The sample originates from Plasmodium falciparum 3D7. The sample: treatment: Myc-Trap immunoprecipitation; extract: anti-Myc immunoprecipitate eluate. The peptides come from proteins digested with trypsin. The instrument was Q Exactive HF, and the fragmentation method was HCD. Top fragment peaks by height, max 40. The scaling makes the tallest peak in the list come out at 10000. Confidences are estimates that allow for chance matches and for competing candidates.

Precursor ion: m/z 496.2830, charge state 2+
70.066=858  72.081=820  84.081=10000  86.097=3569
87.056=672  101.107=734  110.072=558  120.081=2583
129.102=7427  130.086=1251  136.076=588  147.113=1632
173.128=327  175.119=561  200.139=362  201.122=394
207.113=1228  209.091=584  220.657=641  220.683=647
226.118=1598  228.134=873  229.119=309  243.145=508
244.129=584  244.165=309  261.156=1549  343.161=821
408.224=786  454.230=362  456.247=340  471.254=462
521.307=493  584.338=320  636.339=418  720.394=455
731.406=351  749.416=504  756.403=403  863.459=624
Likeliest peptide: KNLDLFNK
Confidence: 0.99
Chemical formula: C45H74N12O13
Calculated monoisotopic mass: 990.5498 Da
Precursor mass error: +1.6 ppm
Explained intensity: 79%
Cleavages seen: 7 of 7
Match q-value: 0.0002
Order not fixed by the main ion series: none
Interpreted peaks: 84.08: Imm-K-17, 129.10: y1-18, 86.10: Imm-L/I, 120.08: Imm-F, 147.11: y1, 226.12: b2-17, 261.16: y2, 130.09: y1-17, 343.16: NLD internal, 408.22: y3, 101.11: a1, 87.06: Imm-N, 863.46: y7, 244.13: y2-17, 243.15: b2, 749.42: y6, 521.31: y4, 471.25: b4, 636.34: y5, 454.23: b4-17, 731.41: b6, 456.25: NLDL internal, 584.34: b5